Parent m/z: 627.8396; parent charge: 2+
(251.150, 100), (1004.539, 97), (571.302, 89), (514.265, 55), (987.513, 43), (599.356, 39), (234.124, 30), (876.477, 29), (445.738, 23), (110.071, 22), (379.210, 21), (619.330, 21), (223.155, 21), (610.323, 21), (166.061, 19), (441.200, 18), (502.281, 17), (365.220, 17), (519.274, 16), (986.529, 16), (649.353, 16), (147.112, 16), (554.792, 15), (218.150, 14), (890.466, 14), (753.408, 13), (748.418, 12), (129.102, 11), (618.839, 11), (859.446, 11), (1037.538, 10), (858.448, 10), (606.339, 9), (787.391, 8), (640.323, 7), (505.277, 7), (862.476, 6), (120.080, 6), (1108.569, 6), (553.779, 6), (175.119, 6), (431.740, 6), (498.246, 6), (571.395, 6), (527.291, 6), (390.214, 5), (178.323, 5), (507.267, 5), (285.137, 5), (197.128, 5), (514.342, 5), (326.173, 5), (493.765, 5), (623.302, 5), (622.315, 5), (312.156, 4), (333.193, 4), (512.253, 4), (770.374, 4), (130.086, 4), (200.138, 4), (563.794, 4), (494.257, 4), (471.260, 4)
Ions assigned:
251.150 → b2+
1004.539 → y8+
571.302 → y9++
987.513 → y8-NH3+
876.477 → y7+
445.738 → b7++
110.071 → immonium H
379.210 → b3+
619.330 → precursor-NH3++
223.155 → a2+
502.281 → y4+
365.220 → y3+
519.274 → b8++
649.353 → y5+
147.112 → y1+
554.792 → b9++
218.150 → y2+
890.466 → b7+
753.408 → b6+
748.418 → y6+
129.102 → y1-H2O+
618.839 → precursor-H2O++
859.446 → y7-NH3+
1037.538 → b8+
606.339 → b5+
862.476 → a7+
120.080 → immonium F
1108.569 → b9+
507.267 → b4+
285.137 → FH internal
130.086 → y1-NH3+
494.257 → y8-NH3++
Proposed sequence: LHQQVFHFAK
How sure: 99%
Monoisotopic mass: 1253.6669 Da | Matched intensity: 68% | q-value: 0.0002 | Order not fixed by the main ion series: none

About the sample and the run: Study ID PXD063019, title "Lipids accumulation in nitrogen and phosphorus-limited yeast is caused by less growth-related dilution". Species in the dataset: Yarrowia lipolytica and Rhodotorula toruloides. Experimental condition: strain: IFO0880; material: cells; method: label-free data-dependent acquisition, Orbitrap Fusion Lumos. Digestion enzyme: trypsin. The peptide ions were fragmented by HCD.